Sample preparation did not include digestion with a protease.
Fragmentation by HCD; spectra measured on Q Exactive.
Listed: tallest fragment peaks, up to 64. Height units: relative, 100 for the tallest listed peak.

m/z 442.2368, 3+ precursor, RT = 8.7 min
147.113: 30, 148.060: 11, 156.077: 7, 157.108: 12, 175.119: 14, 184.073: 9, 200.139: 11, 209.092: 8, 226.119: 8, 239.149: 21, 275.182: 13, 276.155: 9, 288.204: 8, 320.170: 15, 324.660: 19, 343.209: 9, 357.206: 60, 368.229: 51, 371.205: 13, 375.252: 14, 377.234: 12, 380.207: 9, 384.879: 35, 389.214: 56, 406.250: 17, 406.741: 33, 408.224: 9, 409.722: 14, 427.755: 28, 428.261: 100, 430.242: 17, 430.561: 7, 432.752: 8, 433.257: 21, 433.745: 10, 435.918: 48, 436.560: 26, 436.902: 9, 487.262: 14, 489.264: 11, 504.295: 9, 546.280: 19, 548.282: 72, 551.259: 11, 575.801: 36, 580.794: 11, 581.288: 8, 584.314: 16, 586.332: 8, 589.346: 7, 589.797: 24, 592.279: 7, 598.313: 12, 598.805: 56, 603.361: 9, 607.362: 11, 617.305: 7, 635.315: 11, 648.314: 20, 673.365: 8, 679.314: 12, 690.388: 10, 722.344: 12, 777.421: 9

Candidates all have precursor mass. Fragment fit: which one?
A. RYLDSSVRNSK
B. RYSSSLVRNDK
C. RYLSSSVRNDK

Choice A, RYLDSSVRNSK. b and y ion matches: 14 for A, 3 for B and 4 for C.

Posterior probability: 0.99
Annotation:
- 147.113: y1
- 320.170: b2
- 343.209: internal SVR
- 380.207: y7-H2O++
- 389.214: y7++
- 430.242: internal SSVR
- 433.257: b3
- 436.560: prec-NH3+++
- 487.262: y4-NH3
- 489.264: b8++
- 504.295: y4
- 546.280: b9++
- 548.282: b4
- 575.801: y10-H2O++
- 580.794: b10-H2O++
- 581.288: b10-NH3++
- 586.332: y5-NH3
- 589.797: b10++
- 603.361: y5
- 617.305: b5-H2O
- 635.315: b5
- 673.365: y6-NH3
- 690.388: y6
- 722.344: b6
- 777.421: y7